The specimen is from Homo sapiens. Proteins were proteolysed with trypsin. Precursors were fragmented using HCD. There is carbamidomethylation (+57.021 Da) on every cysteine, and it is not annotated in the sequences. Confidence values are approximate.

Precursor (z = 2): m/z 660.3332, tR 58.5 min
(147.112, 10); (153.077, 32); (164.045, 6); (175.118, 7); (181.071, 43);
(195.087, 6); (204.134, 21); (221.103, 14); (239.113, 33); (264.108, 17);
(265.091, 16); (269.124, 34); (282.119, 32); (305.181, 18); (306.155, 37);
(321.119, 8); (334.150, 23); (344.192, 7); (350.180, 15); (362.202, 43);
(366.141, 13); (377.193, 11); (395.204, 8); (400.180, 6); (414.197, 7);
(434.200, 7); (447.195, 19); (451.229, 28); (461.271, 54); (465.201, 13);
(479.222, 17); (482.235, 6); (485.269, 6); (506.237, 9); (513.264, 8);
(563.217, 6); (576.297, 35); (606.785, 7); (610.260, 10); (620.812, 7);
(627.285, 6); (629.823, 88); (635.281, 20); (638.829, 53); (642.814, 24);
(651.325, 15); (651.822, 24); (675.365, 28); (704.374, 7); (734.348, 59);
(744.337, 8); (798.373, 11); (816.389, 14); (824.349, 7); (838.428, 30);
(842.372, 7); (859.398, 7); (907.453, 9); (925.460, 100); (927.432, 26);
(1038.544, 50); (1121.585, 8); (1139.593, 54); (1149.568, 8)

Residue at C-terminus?
Lysine, symbol K.

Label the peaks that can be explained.
- 147.112: y1
- 204.134: y2
- 305.181: y3
- 362.202: y4
- 461.271: y5
- 576.297: y6
- 675.365: y7
- 838.428: y8
- 925.460: y9
- 1038.544: y10
- 1139.593: y11
- 181.071: b1
- 282.119: b2
- 395.204: b3
- 482.235: b4
- 859.398: b7
- 344.192: y4-H2O
- 907.453: y9-H2O
- 1121.585: y11-H2O
- 264.108: b2-H2O
- 377.193: b3-H2O
- 627.285: b5-H2O
- 153.077: a1
- 651.325: prec-H2O++
- 651.822: prec-NH3++

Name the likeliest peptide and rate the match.
[+43.0058]-HTLSYVDVGTGK (firm)

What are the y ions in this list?
y1, y2, y3, y4, y5, y6, y7, y8, y9, y10 and y11.

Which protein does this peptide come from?
Succinate dehydrogenase [ubiquinone] flavoprotein subunit, mitochondrial (SDHA, P31040), residues 625 to 636.